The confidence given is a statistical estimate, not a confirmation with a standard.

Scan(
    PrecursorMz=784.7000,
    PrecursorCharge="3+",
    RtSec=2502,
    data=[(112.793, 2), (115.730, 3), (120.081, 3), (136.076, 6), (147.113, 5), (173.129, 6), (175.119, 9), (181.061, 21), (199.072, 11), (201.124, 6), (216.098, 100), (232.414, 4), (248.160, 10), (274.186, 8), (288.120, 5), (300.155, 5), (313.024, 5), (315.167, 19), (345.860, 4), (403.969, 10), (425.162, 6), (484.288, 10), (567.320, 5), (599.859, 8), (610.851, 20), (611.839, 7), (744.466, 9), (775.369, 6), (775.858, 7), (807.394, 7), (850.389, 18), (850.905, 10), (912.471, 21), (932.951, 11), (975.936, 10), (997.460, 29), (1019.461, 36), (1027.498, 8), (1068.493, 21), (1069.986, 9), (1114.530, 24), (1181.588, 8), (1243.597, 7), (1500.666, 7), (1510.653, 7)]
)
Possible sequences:
1) SQVSSYSLEQESN[+0.9840]GEIEHVTK (99%)
Molecular formula: C98H154N26O41 | Theoretical neutral mass: 2351.0765 Da | Precursor error: +0.7 ppm | Explained intensity: 55% | Protein match: Condensin-2 complex subunit D3 (NCAPD3, P42695) | Residues: 1390-1410 | Measured neutral mass: 2351.078 Da
Peak annotations: y1 = 147.113 | y2 = 248.160 | y4 = 484.288 | y8 = 912.471 | y9 = 1027.498 | y10 = 1114.530 | y11 = 1243.597 | y13 = 1500.666 | y14(2+) = 807.394 | y15(2+) = 850.905 | y17(2+) = 975.936 | y18(2+) = 1019.461 | b2 = 216.098 | b3 = 315.167 | b2-NH3 = 199.072 | internal-SL-CO = 173.129 | internal-SL = 201.124 | internal-GEI = 300.155 | imm(Y) = 136.076

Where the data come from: Taxon: Homo sapiens. The fragmentation method was HCD.